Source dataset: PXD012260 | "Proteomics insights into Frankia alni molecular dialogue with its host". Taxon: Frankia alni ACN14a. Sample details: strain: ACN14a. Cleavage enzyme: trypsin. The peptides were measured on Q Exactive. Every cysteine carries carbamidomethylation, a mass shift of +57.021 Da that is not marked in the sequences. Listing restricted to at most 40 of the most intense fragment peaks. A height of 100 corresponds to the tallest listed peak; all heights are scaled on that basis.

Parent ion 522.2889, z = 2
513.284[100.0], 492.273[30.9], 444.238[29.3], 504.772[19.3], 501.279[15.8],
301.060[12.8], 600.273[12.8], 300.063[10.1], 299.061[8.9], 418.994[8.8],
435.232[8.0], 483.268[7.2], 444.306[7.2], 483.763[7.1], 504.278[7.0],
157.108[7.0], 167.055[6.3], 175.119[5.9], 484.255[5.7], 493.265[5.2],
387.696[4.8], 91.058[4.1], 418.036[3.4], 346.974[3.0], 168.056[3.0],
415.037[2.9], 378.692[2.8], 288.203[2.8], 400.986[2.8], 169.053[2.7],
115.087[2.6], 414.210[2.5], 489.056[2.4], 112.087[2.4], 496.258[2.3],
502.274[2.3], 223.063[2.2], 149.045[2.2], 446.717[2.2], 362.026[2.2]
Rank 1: RGAEADRIR (prob. 99%)
Formula: C41H74N18O14
Theoretical neutral mass: 1042.5632 Da
Error: +0.1 ppm
Explained intensity: 49%
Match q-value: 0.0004
Taxon: Frankia alni
Marked peaks:
112.087  immonium R-NH3
157.108  y1-H2O
175.119  y1
288.203  y2
378.692  b7²⁺
414.210  b4
435.232  b8²⁺
444.238  y8²⁺
444.306  y3
513.284  p-H2O²⁺
600.273  b6